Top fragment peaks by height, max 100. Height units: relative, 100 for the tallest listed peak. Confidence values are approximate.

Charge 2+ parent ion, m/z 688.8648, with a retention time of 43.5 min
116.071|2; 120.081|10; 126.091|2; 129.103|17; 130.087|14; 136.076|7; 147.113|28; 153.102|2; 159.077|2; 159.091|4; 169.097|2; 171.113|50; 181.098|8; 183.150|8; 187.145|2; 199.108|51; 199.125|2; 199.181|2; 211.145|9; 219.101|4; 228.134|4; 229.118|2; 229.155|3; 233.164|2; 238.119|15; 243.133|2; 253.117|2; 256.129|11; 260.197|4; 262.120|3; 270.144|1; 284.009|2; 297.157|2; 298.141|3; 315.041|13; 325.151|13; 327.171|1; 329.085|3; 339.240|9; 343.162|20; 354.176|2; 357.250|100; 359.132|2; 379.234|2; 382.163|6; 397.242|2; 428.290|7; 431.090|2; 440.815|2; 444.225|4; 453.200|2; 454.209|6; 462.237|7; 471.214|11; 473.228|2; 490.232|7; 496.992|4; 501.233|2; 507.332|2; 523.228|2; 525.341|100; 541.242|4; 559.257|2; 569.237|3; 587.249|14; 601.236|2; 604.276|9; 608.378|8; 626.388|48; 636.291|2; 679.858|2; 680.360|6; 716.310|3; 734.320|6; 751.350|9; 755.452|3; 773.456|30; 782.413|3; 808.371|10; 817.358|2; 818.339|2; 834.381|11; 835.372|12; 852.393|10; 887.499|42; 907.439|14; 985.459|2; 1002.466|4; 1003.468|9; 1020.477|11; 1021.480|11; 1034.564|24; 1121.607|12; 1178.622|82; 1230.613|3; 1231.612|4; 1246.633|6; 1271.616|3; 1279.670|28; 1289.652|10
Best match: PTGSFNFTPAPLK, probability 99%
Modifications: none
Elemental formula: C65H97N15O18
Monoisotopic mass: 1375.7136 Da
Share of listed intensity explained: 80%
Observed mass: 1375.715 Da
Order taken from the database: none
Peak annotations:
- 357.250: y3
- 525.341: y5
- 1178.622: y11
- 199.108: b2
- 171.113: a2
- 626.388: y6
- 887.499: y8
- 773.456: y7
- 147.113: y1
- 1279.670: y12
- 1034.564: y9
- 343.162: b4
- 129.103: y1-18
- 238.119: b3-18
- 130.087: y1-17
- 587.249: b6-17
- 325.151: b4-18
- 1121.607: y10
- 256.129: b3
- 1021.480: b10 13C
- 1020.477: b10
- 834.381: b8-18
- 120.081: immonium F
- 852.393: b8
- 604.276: b6
- 211.145: int PL
- 339.240: y3-18
- 183.150: int PL-28
- 608.378: y6-18
- 181.098: b2-18
- 428.290: y4
- 490.232: b5
- 462.237: a5
- 734.320: b7-17
- 260.197: y2
- 228.134: a3
- 1002.466: b10-18
- 1231.612: b12 13C
- 1230.613: b12
- 755.452: y7-18
- 262.120: int FN
- 379.234: int PAPL
- 679.858: prec-18(2+)
- 169.097: int PA
- 159.077: int TG
- 270.144: int TPA

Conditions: The sample originates from Homo sapiens. Digestion enzyme: trypsin. Fragmentation was done with HCD.